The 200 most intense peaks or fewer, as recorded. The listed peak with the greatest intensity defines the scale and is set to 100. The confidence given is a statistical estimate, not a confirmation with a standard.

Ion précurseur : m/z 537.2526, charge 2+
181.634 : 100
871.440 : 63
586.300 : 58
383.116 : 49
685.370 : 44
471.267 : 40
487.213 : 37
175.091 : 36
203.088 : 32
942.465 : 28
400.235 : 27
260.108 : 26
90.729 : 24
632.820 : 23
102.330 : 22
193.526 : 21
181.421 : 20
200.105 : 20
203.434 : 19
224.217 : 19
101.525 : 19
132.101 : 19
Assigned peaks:
m/z 400.235: y4
m/z 471.267: y5
m/z 586.300: y6
m/z 685.370: y7
m/z 871.440: y9
m/z 942.465: y10
m/z 203.088: b2
m/z 260.108: b3
m/z 175.091: a2
First choice: MAGEVDAPGAR 99%
Modified residues: none
Elemental formula: C43H72N14O16S
Monoisotopic mass: 1072.4971 Da
Error: -6.0 ppm
Intensity explained: 47%
Cleavages seen: 7 of 10
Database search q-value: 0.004
Measured neutral mass: 1072.491 Da
Residues whose order the peaks leave open: P8-R11

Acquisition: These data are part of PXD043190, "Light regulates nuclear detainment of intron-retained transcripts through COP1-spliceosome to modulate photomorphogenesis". The sample was obtained from Arabidopsis thaliana. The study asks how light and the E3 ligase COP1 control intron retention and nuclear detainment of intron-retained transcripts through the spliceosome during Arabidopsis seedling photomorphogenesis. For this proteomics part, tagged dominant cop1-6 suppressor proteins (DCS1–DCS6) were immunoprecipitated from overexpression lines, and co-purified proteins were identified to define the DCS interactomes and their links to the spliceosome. The sample: genotype: DCS1 overexpression (YFP tag); treatment: immunoprecipitation bait DCS1 (YFP tag). Protein digestion was performed with trypsin. For these measurements the instrument was Orbitrap Fusion and fragmentation was done by HCD.